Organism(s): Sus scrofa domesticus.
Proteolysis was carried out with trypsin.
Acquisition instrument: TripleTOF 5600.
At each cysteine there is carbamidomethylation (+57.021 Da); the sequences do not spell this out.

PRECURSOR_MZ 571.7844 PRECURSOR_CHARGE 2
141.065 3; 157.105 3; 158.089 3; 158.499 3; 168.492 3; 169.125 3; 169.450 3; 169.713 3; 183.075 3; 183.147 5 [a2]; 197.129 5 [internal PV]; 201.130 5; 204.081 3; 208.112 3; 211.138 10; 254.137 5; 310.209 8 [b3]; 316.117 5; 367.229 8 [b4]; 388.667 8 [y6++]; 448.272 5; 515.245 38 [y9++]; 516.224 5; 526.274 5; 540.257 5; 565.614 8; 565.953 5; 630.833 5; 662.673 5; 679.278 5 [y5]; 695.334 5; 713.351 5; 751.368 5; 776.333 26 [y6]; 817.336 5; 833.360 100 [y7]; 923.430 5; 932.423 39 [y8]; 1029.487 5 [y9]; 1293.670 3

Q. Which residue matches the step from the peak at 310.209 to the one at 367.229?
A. A gap of 57.020 fits glycine (G), residue mass 57.021.

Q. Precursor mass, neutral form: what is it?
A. 1141.554 Da, obtained as 2 × (m/z − 1.00728).

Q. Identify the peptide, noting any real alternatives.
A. LPVGPTDQCR - very strong, 99%

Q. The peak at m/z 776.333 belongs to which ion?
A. It is y6 at m/z 776.333: the last 6 residues (PTDQCR), charge 1+.

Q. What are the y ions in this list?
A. y5, y6, y7, y8 and y9.